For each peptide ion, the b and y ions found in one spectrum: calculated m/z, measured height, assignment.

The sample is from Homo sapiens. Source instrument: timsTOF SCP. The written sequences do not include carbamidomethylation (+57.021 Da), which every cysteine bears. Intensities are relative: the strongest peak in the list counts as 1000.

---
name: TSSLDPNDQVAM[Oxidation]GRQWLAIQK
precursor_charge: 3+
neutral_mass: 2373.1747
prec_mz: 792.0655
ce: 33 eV
ms2:
- [389.203, 500, "b4"]
- [459.293, 547, "y4"]
- [504.230, 852, "b5"]
- [572.377, 852, "y5"]
- [659.358, 1000, "y11^2"]
- [830.353, 359, "b8"]
- [935.983, 875, "y16^2"]
- [993.497, 836, "y17^2"]
- [1050.513, 352, "b19^2"]
- [1093.555, 414, "y19^2"]

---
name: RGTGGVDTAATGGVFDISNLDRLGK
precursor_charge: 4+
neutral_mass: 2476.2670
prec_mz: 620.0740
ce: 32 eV
ms2:
- [315.178, 267, "b3"]
- [317.218, 236, "y3"]
- [372.685, 277, "b8^2"]
- [408.204, 390, "b9^2"]
- [429.220, 220, "b5"]
- [473.319, 296, "y4"]
- [494.246, 403, "b11^2"]
- [508.298, 280, "y9^2"]
- [528.289, 340, "b6"]
- [565.812, 258, "y10^2"]
- [588.346, 305, "y5"]
- [639.346, 186, "y11^2"]
- [643.316, 292, "b7"]
- [688.880, 333, "y12^2"]
- [717.391, 406, "y13^2"]
- [744.363, 192, "b8"]
- [745.902, 415, "y14^2"]
- [796.426, 1000, "y15^2"]
- [815.401, 251, "b9"]
- [815.473, 164, "y7"]
- [831.944, 399, "y16^2"]
- [867.463, 381, "y17^2"]
- [886.438, 182, "b10"]
- [902.505, 384, "y8"]
- [917.987, 352, "y18^2"]
- [1015.589, 245, "y9"]
- [1101.528, 208, "b13"]

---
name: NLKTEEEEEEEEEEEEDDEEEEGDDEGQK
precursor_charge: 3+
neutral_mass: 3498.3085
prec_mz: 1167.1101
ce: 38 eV
ms2:
- [332.193, 619, "y3"]
- [356.229, 631, "b3"]
- [576.262, 342, "y5"]
- [748.311, 678, "y7"]
- [874.355, 881, "b14^2"]
- [877.353, 730, "y8"]
- [941.335, 454, "y16^2"]
- [1003.398, 382, "b16^2"]
- [1005.856, 1000, "y17^2"]
- [1006.396, 493, "y9"]
- [1102.490, 388, "b9"]
- [1247.467, 730, "b20^2"]
- [1263.942, 316, "y21^2"]
- [1264.481, 368, "y11"]
- [1376.510, 250, "b22^2"]
- [1462.534, 441, "b24^2"]

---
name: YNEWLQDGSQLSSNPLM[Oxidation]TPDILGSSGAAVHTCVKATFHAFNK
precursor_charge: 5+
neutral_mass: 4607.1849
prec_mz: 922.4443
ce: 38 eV
ms2:
- [864.436, 193, "y7"]
- [901.462, 1000, "y16^2"]
- [1017.005, 203, "y19^2"]

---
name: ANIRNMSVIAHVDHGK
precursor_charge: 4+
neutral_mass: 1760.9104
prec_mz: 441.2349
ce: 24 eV
ms2:
- [299.171, 604, "b3"]
- [341.193, 209, "y3"]
- [346.677, 547, "y6^2"]
- [382.196, 1000, "y7^2"]
- [438.738, 604, "y8^2"]
- [455.272, 676, "b4"]
- [456.220, 422, "y4"]
- [488.272, 516, "y9^2"]
- [531.788, 551, "y10^2"]
- [555.289, 453, "y5"]
- [569.315, 747, "b5"]
- [597.308, 626, "y11^2"]
- [692.347, 355, "y6"]
- [700.356, 138, "b6"]
- [711.370, 267, "b13^2"]
- [763.385, 502, "y7"]
- [787.388, 182, "b7"]
- [876.469, 636, "y8"]
- [886.456, 142, "b8"]

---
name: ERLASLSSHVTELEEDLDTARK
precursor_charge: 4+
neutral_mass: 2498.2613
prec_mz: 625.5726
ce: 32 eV
ms2:
- [238.153, 743, "y4^2"]
- [335.698, 618, "b6^2"]
- [352.208, 558, "y6^2"]
- [374.251, 502, "y3"]
- [379.214, 39, "b7^2"]
- [409.722, 124, "y7^2"]
- [474.243, 1000, "y8^2"]
- [475.299, 828, "y4"]
- [491.259, 408, "b9^2"]
- [538.765, 378, "y9^2"]
- [540.793, 438, "b10^2"]
- [557.304, 292, "b5"]
- [590.326, 786, "y5"]
- [591.317, 442, "b11^2"]
- [595.307, 193, "y10^2"]
- [655.839, 489, "b12^2"]
- [670.388, 258, "b6"]
- [703.410, 652, "y6"]
- [710.352, 476, "y12^2"]
- [712.381, 451, "b13^2"]
- [757.420, 227, "b7"]
- [759.886, 494, "y13^2"]
- [776.902, 429, "b14^2"]
- [818.437, 339, "y7"]
- [841.423, 318, "b15^2"]
- [844.452, 292, "b8"]
- [898.937, 446, "b16^2"]
- [915.447, 180, "y16^2"]
- [947.479, 558, "y8"]
- [981.511, 644, "b9"]
- [1015.505, 395, "y18^2"]
- [1080.580, 176, "b10"]

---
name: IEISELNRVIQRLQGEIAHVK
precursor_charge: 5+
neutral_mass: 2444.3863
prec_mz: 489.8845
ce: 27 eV
ms2:
- [356.218, 804, "b3"]
- [383.240, 734, "y3"]
- [567.361, 343, "y5"]
- [639.867, 357, "y11^2"]
- [753.425, 1000, "y7"]

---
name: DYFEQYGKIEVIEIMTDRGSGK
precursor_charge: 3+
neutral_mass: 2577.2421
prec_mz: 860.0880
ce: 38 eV
ms2:
- [279.098, 1000, "b2"]
- [426.166, 752, "b3"]
- [426.206, 560, "y8^2"]
- [504.289, 631, "y5"]
- [555.209, 631, "b4"]
- [603.811, 773, "y11^2"]
- [637.290, 454, "b10^2"]
- [686.825, 936, "b11^2"]
- [720.363, 716, "y7"]
- [807.888, 503, "b13^2"]
- [846.330, 390, "b6"]
- [851.404, 319, "y8"]
- [864.430, 71, "b14^2"]
- [964.488, 291, "y9"]
- [1150.583, 503, "y20^2"]
- [1305.683, 390, "y12"]

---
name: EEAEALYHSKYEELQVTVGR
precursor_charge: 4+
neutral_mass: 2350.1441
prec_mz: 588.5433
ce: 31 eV
ms2:
- [232.140, 251, "y2"]
- [330.130, 64, "b3"]
- [331.209, 354, "y3"]
- [432.257, 1000, "y4"]
- [531.325, 783, "y5"]
- [659.383, 379, "y6"]
- [661.307, 273, "b11^2"]
- [772.468, 28, "y7"]
- [773.405, 242, "y13^2"]
- [790.349, 209, "b13^2"]
- [846.891, 237, "b14^2"]
- [854.936, 423, "y14^2"]
- [901.510, 231, "y8"]
- [1011.518, 351, "y17^2"]
- [1030.448, 56, "b9"]
- [1321.711, 220, "y11"]

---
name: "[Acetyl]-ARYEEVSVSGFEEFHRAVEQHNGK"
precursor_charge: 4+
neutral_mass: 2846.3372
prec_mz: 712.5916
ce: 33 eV
ms2:
- [270.156, 111, "b2"]
- [395.690, 917, "b6^2"]
- [439.206, 539, "b7^2"]
- [455.236, 206, "y4"]
- [532.256, 1000, "b9^2"]
- [562.262, 395, "b4"]
- [691.305, 456, "b5"]
- [790.373, 589, "b6"]
- [790.882, 372, "y13^2"]
- [864.416, 700, "y14^2"]
- [877.405, 333, "b7"]
- [892.927, 539, "y15^2"]
- [936.443, 56, "y16^2"]
- [1029.493, 439, "y18^2"]
- [1120.527, 128, "b10"]
- [1143.549, 533, "y20^2"]

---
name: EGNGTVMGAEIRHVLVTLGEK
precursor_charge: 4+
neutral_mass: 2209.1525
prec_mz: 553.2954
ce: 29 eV
ms2:
- [333.177, 888, "y3"]
- [380.234, 791, "y7^2"]
- [446.261, 582, "y4"]
- [547.309, 567, "y5"]
- [646.377, 522, "y6"]
- [697.412, 657, "y12^2"]
- [732.930, 269, "y13^2"]
- [759.461, 679, "y7"]
- [761.441, 724, "y14^2"]
- [826.961, 1000, "y15^2"]
- [876.495, 709, "y16^2"]
- [995.588, 328, "y9"]